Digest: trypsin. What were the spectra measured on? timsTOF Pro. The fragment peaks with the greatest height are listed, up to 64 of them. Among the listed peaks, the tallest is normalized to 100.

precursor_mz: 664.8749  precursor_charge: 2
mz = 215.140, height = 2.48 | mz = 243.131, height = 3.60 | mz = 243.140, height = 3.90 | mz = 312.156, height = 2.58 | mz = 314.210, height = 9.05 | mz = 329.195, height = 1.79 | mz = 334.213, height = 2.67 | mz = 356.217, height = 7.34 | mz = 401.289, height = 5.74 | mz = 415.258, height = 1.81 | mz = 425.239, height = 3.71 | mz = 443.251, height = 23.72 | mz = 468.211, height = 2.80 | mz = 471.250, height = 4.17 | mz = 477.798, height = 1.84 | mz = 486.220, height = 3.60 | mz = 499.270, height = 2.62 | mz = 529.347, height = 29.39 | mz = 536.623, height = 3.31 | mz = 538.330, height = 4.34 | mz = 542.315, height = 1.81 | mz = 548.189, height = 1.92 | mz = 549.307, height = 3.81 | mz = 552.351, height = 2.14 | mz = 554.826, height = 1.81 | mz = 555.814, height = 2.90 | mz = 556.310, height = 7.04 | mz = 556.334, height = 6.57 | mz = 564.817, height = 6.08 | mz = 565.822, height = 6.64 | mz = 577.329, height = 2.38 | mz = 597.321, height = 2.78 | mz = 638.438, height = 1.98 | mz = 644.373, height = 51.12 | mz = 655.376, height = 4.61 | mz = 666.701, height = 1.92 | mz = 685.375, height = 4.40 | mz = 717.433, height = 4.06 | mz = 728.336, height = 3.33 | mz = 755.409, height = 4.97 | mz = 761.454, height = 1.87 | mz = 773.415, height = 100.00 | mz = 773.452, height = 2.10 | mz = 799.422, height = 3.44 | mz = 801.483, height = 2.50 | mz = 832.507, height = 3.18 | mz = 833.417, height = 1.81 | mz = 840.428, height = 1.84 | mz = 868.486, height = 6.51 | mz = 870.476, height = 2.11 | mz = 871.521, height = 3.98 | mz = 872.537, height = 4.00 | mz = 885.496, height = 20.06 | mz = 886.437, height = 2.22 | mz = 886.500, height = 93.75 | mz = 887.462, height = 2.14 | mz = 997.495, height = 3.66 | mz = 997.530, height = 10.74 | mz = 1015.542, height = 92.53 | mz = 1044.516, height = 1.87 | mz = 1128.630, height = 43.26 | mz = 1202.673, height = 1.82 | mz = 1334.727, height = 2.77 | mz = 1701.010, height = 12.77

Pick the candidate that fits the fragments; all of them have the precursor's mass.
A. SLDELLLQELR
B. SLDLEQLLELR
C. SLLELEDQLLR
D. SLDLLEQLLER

SLLELEDQLLR (C). The b and y ion matches total 2 for A, 3 for B, 12 for C and 4 for D.

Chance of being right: 0.99
What each peak is: y(3) 401.289, y(4) 529.347, y(5) 644.373, y(6) 773.415, y(7) 886.500, y(8) 1015.542, y(9) 1128.630, y(9)++ 564.817, b(3) 314.210, b(4) 443.251, b(5) 556.334, b(6) 685.375, y(6)-H2O 755.409, y(7)-H2O 868.486, y(8)-H2O 997.530, y(8)-H2O++ 499.270, y(9)-H2O++ 555.814, y(9)-NH3++ 556.310, b(4)-H2O 425.239, b(5)-H2O 538.330, a(4) 415.258, internal LLE 356.217, internal LEDQ 486.220